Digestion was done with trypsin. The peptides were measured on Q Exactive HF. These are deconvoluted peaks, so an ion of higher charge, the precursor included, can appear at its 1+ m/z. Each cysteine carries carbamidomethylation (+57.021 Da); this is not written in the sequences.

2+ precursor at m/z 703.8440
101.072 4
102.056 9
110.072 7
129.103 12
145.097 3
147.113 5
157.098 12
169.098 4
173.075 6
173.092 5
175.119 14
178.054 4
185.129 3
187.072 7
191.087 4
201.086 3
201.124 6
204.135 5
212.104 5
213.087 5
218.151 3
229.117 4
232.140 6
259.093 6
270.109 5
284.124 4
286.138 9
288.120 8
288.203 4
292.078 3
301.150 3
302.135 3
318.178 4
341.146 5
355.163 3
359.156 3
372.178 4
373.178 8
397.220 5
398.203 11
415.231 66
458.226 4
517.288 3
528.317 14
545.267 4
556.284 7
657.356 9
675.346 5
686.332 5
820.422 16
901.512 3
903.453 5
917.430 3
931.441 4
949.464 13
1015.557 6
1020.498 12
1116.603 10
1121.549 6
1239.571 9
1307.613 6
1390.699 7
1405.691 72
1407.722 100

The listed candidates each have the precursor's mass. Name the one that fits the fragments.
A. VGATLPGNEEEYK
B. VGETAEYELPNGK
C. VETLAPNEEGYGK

Select B (VGETAEYELPNGK).

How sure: 99%
Annotated peaks: 102.056 = imm E, 129.103 = a2, 147.113 = y1, 157.098 = b2, 204.135 = y2, 270.109 = int GET-H2O, 284.124 = int ETA-H2O, 286.138 = b3, 288.120 = int GET, 301.150 = y3-NH3, 302.135 = int ETA, 318.178 = y3, 359.156 = int GETA, 397.220 = y4-H2O, 398.203 = y4-NH3, 415.231 = y4, 458.226 = b5, 528.317 = y5, 657.356 = y6, 820.422 = y7, 949.464 = y8, 1020.498 = y9, 1121.549 = y10, 1307.613 = y12